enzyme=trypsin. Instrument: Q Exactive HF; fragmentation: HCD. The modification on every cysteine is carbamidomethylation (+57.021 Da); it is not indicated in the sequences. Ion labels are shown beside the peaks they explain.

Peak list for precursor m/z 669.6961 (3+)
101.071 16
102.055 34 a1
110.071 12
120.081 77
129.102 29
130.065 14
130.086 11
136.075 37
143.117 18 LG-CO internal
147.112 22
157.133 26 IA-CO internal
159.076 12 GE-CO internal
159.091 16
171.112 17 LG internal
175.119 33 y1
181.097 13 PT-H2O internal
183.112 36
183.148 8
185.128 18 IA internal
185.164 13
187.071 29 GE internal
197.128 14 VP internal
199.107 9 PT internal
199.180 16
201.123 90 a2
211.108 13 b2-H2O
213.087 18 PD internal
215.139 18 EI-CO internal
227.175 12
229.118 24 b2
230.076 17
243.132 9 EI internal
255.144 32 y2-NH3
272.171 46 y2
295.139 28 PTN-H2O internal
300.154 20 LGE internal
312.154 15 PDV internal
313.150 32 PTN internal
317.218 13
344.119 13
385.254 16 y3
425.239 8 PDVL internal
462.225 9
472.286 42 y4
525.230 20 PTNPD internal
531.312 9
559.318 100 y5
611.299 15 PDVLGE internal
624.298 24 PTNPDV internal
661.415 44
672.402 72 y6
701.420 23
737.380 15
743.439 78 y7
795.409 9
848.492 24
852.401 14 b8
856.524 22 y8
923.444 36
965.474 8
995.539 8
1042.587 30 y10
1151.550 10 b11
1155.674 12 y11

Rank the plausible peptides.
EVPTNPDVLGEIALSSLPR
Match confidence: 99%

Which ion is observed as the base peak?
For m/z 559.318, the assignment is y5: the last 5 residues (SSLPR), charge 1+.

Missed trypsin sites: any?
None present.